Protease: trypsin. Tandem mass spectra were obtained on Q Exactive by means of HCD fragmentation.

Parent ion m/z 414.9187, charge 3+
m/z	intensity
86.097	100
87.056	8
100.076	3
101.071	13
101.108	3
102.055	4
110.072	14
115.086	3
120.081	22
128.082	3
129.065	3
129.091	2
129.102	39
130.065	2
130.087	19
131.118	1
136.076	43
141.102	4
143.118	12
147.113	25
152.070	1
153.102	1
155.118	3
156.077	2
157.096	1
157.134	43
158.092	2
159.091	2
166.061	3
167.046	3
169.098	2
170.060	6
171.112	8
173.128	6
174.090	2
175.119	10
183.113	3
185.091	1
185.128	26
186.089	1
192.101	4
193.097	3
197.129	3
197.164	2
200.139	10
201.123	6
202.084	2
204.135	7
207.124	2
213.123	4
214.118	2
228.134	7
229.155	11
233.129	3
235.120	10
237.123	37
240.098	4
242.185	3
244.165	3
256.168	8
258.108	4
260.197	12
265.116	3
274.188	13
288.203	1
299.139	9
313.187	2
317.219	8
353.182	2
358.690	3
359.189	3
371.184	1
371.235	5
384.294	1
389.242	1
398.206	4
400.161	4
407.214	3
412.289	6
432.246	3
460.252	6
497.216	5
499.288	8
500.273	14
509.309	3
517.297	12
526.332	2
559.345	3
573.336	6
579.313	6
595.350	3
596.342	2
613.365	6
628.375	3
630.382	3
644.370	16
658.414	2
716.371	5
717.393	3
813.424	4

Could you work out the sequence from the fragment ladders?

The neutral mass calculated from the precursor m/z 414.9187 and charge 3+ is 1241.734 Da.

The y series is read from the C-terminus and starts from water plus a proton (19.018):
y1 147.113: +128.095 = K
y2 260.197: +113.084 = L/I
y3 389.242: +129.045 = E
y4 517.297: +128.055 = Q
y5 630.382: +113.085 = L/I
The whole peptide (MH+) lies 612.36 above the last y ion, matching residues left unassigned

b series, read from the N-terminus, beginning at a proton (1.007):
b2 242.185: +241.178 = tentatively K + L/I, order unknown
b4 412.289: +170.104 = tentatively A + V, or G + L/I, order unknown
b5 526.332: +114.043 = N
b6 613.365: +87.033 = S

So far the sequence reads {241.178}{170.104}NSLQELK, with masses in place of the unread parts. L is written for L/I.

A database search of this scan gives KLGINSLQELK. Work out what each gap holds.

241.178 = KL (calculated 241.179)
170.104 = GI (calculated 170.106)
The peptide's calculated mass is 1241.734 Da.

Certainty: very high
Ion assignments: y1 = 147.113; y2 = 260.197; y3 = 389.242; y4 = 517.297; y5 = 630.382; b2 = 242.185; b4 = 412.289; b5 = 526.332; b6 = 613.365; y1-H2O = 129.102; y1-NH3 = 130.087; y4-H2O = 499.288; y4-NH3 = 500.273; b3-H2O^2 = 141.102; b5-NH3 = 509.309; b6-H2O = 595.350; b6-NH3 = 596.342; a1 = 101.108; a4 = 384.294; L/I immonium = 86.097; N immonium = 87.056; Q immonium = 101.071; E immonium = 102.055